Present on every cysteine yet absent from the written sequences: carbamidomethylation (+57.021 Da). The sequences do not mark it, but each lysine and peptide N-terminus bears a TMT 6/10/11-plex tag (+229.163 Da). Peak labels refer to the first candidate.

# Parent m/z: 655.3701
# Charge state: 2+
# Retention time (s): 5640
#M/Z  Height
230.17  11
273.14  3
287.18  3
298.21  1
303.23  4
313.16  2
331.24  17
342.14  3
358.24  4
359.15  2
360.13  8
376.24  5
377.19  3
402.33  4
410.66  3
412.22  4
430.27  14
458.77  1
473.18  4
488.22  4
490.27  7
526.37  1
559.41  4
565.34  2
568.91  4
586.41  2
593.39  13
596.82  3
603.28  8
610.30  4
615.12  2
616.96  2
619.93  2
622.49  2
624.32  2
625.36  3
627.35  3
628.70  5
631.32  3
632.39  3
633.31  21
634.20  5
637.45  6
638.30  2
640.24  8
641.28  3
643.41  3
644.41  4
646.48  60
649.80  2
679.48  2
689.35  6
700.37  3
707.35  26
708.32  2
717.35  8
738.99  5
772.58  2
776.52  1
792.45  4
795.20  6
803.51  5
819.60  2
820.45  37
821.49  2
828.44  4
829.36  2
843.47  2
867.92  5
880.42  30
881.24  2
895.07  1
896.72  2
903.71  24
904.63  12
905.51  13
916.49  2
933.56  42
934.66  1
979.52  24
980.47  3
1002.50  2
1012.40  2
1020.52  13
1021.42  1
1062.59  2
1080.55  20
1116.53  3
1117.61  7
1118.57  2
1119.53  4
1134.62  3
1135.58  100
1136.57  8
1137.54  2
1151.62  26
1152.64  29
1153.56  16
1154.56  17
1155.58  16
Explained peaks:
- 377.19: y3
- 603.28: y5
- 717.35: y6
- 880.42: y7
- 979.52: y8
- 331.24: b1
- 430.27: b2
- 593.39: b3
- 707.35: b4
- 820.45: b5
- 933.56: b6
- 1020.52: b7
- 1135.58: b8
- 273.14: y2-NH3
- 360.13: y3-NH3
- 473.18: y4-NH3
- 700.37: y6-NH3
- 412.22: b2-H2O
- 689.35: b4-H2O
- 803.51: b5-NH3
- 916.49: b6-NH3
- 1117.61: b8-H2O
- 303.23: a1
- 402.33: a2
- 792.45: a5
- 905.51: a6
- 646.48: prec-H2O^2
- 708.32: b4 13C
- 821.49: b5 13C
- 881.24: y7 13C
- 934.66: b6 13C
- 980.47: y8 13C
- 1021.42: b7 13C
- 1136.57: b8 13C
Top candidate: TVYNLLSDR (99%)
Modified residues: only the fixed ones; Elemental formula: C55[13C]4H97N14[15N]O18; Precursor error: +1.2 ppm; Cleavages seen: 8 of 8; Organism: Homo sapiens; Residues whose order the peaks leave open: none

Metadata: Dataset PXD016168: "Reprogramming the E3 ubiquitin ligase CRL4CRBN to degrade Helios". Species sampled: Homo sapiens. The study develops small-molecule molecular glues that reprogram the CRL4-CRBN E3 ligase to degrade the Treg transcription factor Helios. Global proteomics in Jurkat cells treated with DMSO (triplicate) or 1 µM of compound ALV1 or ALV2 for 4 hours assesses degradation selectivity, with all conditions multiplexed in one TMT 11-plex pool analysed as 24 fractions. Protein cleavage by trypsin. Data were collected with CID fragmentation on Orbitrap Fusion Lumos. Fragments were measured at unit resolution, so match them within 0.5 m/z.